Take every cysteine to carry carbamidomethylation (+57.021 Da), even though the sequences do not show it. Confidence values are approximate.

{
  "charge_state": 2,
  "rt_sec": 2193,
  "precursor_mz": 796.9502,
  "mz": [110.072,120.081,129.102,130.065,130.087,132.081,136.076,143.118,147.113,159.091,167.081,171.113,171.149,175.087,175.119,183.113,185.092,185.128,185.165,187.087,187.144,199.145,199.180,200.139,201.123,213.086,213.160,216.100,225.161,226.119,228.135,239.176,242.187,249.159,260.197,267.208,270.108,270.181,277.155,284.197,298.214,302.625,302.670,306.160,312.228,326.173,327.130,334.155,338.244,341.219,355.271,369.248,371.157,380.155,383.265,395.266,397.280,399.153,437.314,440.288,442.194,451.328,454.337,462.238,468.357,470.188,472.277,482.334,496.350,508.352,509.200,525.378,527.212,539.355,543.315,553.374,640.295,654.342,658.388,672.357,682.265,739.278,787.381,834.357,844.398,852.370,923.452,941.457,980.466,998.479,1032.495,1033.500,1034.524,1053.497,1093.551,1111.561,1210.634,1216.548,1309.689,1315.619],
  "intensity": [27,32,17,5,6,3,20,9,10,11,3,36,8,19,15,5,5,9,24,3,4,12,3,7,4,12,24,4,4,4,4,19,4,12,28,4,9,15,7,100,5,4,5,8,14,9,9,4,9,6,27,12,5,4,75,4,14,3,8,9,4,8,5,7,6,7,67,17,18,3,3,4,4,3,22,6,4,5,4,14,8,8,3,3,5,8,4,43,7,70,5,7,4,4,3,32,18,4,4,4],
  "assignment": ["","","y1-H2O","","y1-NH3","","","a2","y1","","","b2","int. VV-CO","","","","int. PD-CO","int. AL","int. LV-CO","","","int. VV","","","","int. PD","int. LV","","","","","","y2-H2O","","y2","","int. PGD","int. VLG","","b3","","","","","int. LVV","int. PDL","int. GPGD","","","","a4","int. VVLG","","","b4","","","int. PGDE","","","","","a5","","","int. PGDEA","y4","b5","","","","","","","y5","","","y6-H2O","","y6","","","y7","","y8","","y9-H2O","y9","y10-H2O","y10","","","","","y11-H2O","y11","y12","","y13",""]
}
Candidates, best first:
1. VALVVLGPGDEAPDLK (99%)
Chemical formula: C72H121N17O23
Mass error: +2.3 ppm
Intensity explained: 65%
Bond coverage: 13 of 15
Source protein: Myoferlin (EmuJ_000825200, A0A068YBK7)
Location: 308-323
Organism: Echinococcus multilocularis
Measured neutral mass: 1591.886 Da
Order not shown by the fragments: V1-A2, P13-D14

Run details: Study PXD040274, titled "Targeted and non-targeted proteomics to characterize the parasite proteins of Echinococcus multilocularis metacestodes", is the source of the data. Derived from Echinococcus multilocularis. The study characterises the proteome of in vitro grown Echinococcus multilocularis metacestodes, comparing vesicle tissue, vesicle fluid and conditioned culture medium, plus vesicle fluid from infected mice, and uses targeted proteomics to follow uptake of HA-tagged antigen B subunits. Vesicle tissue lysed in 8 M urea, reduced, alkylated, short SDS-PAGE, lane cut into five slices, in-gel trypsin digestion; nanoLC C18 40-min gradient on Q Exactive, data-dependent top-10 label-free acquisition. Sample details: material: metacestode vesicle tissue; method: nanoLC C18, Q Exactive, data-dependent label-free. The peptides result from digestion with trypsin. Fragmentation mode: HCD.